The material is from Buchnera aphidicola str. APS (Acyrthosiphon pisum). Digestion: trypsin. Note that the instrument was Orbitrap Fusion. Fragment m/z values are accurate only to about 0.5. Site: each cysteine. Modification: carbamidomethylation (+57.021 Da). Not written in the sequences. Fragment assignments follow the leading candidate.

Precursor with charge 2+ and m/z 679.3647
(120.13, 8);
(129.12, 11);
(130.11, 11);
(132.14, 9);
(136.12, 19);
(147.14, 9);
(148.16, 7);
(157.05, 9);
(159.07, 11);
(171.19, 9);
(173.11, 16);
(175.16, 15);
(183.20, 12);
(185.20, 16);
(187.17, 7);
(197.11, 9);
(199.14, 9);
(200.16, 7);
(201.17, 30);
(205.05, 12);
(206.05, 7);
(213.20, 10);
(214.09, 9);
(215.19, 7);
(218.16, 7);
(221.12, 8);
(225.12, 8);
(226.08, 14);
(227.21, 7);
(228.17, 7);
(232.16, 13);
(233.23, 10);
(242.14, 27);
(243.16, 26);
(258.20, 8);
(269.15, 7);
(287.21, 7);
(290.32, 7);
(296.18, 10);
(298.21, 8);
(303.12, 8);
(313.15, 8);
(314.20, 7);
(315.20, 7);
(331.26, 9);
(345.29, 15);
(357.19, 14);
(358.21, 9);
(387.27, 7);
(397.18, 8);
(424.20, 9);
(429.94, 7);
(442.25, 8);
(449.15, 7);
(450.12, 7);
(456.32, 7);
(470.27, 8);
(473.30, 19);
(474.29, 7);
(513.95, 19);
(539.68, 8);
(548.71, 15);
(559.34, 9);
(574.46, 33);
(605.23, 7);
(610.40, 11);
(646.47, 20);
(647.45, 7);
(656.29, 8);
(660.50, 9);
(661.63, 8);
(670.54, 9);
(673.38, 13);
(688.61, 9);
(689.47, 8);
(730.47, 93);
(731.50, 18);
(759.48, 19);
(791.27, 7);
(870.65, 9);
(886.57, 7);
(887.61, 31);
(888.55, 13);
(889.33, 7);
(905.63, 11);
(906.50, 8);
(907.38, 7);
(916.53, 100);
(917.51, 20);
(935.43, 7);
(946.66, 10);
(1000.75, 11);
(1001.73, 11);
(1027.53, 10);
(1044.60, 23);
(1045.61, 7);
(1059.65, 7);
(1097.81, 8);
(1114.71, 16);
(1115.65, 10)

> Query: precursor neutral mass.
(m/z − 1.00728) × 2 = 1356.715 Da.

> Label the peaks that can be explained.
159.07 (imm W), 173.11 (a2), 175.16 (y1), 183.20 (b2-18), 201.17 (b2), 296.18 (b3-18), 314.20 (b3), 345.29 (y3), 424.20 (b4-18), 442.25 (b4), 456.32 (y5-17), 473.30 (y5), 474.29 (y5 M+1), 574.46 (y6), 610.40 (b5-18), 670.54 (p-18^2), 673.38 (y7), 730.47 (y8), 731.50 (y8 M+1), 916.53 (y9), 917.51 (y9 M+1), 1027.53 (y10-17), 1044.60 (y10), 1045.61 (y10 M+1)

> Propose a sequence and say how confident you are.
1. EALQWGVTGAGLR	confident, 98%

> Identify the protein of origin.
NADH-quinone oxidoreductase subunit C/D (nuoC, P57254), residues 418 to 430.

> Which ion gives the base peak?
The ion observed at m/z 916.53 is y9. It represents the last 9 residues (WGVTGAGLR), charge 1+.

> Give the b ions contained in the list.
b2, b3 and b4.